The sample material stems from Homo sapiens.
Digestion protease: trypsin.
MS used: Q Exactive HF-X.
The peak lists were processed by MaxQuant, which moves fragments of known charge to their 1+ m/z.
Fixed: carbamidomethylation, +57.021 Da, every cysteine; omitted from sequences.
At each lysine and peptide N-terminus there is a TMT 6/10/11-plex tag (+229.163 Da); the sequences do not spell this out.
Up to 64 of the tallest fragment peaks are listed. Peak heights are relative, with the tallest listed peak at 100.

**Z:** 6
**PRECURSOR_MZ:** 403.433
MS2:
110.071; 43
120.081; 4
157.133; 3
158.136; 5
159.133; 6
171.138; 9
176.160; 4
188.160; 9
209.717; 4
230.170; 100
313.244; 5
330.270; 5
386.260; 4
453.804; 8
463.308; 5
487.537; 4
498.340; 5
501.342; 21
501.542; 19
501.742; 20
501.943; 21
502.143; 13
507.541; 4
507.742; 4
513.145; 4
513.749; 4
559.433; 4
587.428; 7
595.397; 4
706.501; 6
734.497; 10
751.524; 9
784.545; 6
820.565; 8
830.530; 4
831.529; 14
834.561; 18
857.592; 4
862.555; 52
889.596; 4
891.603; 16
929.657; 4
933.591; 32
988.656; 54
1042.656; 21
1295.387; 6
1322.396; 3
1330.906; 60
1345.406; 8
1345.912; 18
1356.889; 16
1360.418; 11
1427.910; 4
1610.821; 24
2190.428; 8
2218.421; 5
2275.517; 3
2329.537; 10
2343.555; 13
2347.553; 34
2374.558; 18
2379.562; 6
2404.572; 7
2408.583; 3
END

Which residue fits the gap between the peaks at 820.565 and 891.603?
Gap of 71.038 observed, consistent with residue mass 71.037 for alanine (A).

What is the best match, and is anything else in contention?
KFQAHKPAKSK
Conf.: 0.99

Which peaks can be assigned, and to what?
imm. H	110.071
imm. F	120.081
cleaved tag	230.170
y2	463.308
a1	559.433
b1	587.428
a2	706.501
b2	734.497
y3	820.565
a3	834.561
b3	862.555
y4	891.603
b4	933.591
y5	988.656
y6	1345.912
b6	1427.910

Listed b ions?
b1, b2, b3, b4 and b6.